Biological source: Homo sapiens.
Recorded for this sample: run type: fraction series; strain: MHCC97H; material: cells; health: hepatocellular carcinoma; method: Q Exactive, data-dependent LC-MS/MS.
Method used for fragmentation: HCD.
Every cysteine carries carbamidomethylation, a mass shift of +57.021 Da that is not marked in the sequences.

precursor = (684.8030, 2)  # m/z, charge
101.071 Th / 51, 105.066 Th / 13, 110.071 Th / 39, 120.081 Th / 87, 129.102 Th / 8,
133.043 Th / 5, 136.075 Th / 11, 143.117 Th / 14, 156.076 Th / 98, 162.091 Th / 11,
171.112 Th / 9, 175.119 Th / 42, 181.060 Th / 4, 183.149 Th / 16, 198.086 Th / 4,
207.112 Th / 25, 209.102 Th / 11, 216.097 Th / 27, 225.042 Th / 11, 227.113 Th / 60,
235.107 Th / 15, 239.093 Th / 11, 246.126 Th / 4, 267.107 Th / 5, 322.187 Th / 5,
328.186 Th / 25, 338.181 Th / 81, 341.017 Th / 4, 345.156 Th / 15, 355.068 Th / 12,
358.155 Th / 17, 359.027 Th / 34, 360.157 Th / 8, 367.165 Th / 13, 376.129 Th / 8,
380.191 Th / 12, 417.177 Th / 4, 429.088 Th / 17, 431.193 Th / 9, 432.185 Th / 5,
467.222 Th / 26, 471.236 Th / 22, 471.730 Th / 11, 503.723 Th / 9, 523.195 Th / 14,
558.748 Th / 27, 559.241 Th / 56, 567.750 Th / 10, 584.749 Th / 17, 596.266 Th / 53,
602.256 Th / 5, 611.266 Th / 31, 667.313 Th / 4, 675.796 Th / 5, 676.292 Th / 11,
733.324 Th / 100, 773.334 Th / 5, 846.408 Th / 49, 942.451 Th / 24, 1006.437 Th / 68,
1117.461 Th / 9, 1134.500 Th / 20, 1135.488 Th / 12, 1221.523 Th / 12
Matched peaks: {"175.119": "y1", "338.181": "y2", "467.222": "y3", "596.266": "y4", "733.324": "y5", "367.165": "y5(2+)", "846.408": "y6", "1006.437": "y7", "503.723": "y7(2+)", "1134.500": "y8", "567.750": "y8(2+)", "1221.523": "y9", "611.266": "y9(2+)", "235.107": "b2", "523.195": "b4", "773.334": "b6", "1117.461": "y8-NH3", "558.748": "y8-H2O(2+)", "559.241": "y8-NH3(2+)", "602.256": "y9-H2O(2+)", "345.156": "b3-H2O", "207.112": "a2", "675.796": "p-H2O(2+)", "676.292": "p-NH3(2+)", "198.086": "SQ-H2O internal", "216.097": "SQ internal", "267.107": "HE internal", "376.129": "SQC internal", "380.191": "LHE internal", "101.071": "imm. Q", "110.071": "imm. H", "120.081": "imm. F", "133.043": "imm. C(cam)", "136.075": "imm. Y"}
Likeliest peptide: FSQCLHEEYR [0.99]
Molecular formula: C59H85N17O19S | Theoretical neutral mass: 1367.5928 Da | Precursor mass error: -1.0 ppm | Intensity explained: 65% | Source protein: Very-long-chain 3-oxoacyl-CoA reductase (HSD17B12, Q53GQ0) | Location: 212-221 | Protein's organism: Homo sapiens | Observed mass: 1367.591 Da | Stretches of unproven order: none